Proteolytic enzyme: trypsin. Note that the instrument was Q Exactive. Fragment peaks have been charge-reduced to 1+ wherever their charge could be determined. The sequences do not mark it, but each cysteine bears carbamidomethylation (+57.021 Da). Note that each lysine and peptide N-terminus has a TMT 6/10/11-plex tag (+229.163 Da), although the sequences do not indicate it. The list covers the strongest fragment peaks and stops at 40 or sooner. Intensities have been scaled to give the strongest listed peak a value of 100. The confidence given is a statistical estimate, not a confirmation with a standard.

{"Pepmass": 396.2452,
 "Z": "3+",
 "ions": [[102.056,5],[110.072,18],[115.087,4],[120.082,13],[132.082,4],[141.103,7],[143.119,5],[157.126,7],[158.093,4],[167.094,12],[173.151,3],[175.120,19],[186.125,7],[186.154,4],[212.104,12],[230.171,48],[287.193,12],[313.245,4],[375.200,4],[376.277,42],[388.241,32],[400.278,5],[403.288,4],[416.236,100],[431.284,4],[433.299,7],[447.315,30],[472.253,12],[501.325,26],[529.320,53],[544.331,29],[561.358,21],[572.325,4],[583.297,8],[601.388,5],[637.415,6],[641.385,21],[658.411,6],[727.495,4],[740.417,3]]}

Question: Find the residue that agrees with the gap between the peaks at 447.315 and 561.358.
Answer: Peak-to-peak difference 114.043; matches asparagine (N), residue mass 114.043.

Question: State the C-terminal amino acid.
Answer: Lysine, symbol K.

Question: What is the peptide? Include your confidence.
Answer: GELPNAK (high, 99%)

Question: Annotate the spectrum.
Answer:
- 376.277: y1
- 447.315: y2
- 561.358: y3
- 658.411: y4
- 287.193: b1
- 416.236: b2
- 529.320: b3
- 740.417: b5
- 544.331: y3-NH3
- 641.385: y4-NH3
- 388.241: a2
- 501.325: a3
- 212.104: internal PN
- 102.056: Imm-E
- 230.171: cleaved tag

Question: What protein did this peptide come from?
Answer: Citrate synthase (cisY, Q0K8G2), residues 97 to 103.